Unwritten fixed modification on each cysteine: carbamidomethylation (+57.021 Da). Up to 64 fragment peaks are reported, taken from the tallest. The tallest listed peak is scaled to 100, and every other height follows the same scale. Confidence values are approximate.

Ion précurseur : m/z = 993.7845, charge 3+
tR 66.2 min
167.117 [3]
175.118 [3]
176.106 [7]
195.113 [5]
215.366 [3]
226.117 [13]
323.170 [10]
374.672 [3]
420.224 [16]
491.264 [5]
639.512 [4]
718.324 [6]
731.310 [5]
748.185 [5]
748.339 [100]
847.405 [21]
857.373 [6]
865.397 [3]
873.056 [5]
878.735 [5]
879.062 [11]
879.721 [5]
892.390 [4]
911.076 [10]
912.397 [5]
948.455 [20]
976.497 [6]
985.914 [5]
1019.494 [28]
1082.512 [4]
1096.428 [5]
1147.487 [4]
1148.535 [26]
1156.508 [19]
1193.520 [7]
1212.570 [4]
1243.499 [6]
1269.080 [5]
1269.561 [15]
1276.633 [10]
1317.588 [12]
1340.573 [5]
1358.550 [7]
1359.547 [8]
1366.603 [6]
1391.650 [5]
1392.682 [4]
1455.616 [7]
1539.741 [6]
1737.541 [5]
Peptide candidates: {"FTPPPQPQQCMEFDKEATVPCSATGR": "very likely"}
Modifications: only the fixed ones
Calculated mass: 2978.3361 Da
Precursor error: -1.5 ppm
Intensity explained: 66%
Bonds covered: 13 of 25
Labelled peaks: 748.339 y7, 1019.494 y10, 1148.535 y11, 847.405 y8, 948.455 y9, 1156.508 y20^2+, 420.224 internal-PPPQ, 226.117 internal-PQ, 1317.588 y23^2+, 323.170 internal-PPQ, 1276.633 y12, 911.076 y24^3+, 1269.080 y22^2+, 731.310 y7-NH3, 195.113 internal-PP, 1391.650 y13, 491.264 y5, 1147.487 y20-H2O^2+, 167.117 internal-PP-CO, 374.672 y7^2+, 175.118 y1

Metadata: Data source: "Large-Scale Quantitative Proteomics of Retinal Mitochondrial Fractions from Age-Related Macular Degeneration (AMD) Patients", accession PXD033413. This sample is of Homo sapiens origin. RPE pellets freeze/thawed, differential centrifugation to organelle-enriched fraction; surfactant cocktail extraction, precipitation, on-pellet tryptic digestion; nano-LC (65 cm C18, 180 min) Orbitrap Fusion Lumos DDA, HCD, 240k MS1 (IonStar label-free). Experimental condition: material: retinal pigment epithelium, organelle-enriched fraction; clinical group: early AMD (Minnesota Grading System stage 2). Protease: trypsin. What were the spectra measured on? Orbitrap Fusion Lumos.